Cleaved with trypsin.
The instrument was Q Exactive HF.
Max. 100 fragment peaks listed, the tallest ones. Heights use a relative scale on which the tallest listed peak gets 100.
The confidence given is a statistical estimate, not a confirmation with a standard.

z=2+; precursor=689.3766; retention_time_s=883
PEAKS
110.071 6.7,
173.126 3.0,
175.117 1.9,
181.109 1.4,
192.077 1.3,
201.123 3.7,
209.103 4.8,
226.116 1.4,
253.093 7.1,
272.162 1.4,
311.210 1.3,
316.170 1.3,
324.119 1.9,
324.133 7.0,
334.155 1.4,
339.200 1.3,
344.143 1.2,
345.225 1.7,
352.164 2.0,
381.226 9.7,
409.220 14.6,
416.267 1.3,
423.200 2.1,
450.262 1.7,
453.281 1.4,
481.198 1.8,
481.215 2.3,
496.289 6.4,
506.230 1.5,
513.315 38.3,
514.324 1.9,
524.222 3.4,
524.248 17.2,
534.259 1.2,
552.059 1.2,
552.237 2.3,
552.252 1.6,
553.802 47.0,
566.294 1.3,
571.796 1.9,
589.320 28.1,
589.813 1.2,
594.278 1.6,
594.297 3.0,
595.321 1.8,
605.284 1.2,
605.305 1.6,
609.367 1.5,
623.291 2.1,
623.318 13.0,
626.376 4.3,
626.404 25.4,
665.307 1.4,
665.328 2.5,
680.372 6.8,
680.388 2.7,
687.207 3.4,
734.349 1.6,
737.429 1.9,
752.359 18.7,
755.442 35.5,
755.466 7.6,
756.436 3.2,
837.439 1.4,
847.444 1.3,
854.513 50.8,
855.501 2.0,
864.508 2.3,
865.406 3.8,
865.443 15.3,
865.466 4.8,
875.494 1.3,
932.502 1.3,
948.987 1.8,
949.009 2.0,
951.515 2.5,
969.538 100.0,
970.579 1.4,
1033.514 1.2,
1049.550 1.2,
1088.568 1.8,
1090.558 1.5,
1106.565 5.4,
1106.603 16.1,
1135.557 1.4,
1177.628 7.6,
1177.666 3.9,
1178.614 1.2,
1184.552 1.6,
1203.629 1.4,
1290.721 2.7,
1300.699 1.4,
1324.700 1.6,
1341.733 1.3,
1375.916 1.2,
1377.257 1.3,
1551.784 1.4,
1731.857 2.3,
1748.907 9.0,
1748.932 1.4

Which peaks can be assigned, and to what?
175.12 [y1]; 345.23 [y3]; 416.27 [y4]; 513.32 [y5]; 626.40 [y6]; 755.44 [y7]; 854.51 [y8]; 969.54 [y9]; 1106.60 [y10]; 553.80 [y10²⁺]; 1177.63 [y11]; 589.32 [y11²⁺]; 1290.72 [y12]; 201.12 [b2]; 272.16 [b3]; 409.22 [b4]; 524.25 [b5]; 623.32 [b6]; 752.36 [b7]; 865.44 [b8]; 1090.56 [b11]; 1203.63 [b12]; 496.29 [y5-NH3]; 609.37 [y6-NH3]; 737.43 [y7-H2O]; 951.52 [y9-H2O]; 506.23 [b5-H2O]; 605.31 [b6-H2O]; 734.35 [b7-H2O]; 847.44 [b8-H2O]; 173.13 [a2]; 381.23 [a4]; 595.32 [a6]; 680.37 [precursor-H2O²⁺]; 181.11 [internal AH-CO]; 209.10 [internal AH]; 253.09 [internal HD]; 324.13 [internal AHD]; 344.14 [internal DVE]; 352.16 [internal HDV]; 423.20 [internal AHDV]; 110.07 [H immonium]

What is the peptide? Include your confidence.
- SLAHDVEIPAGLR | 0.99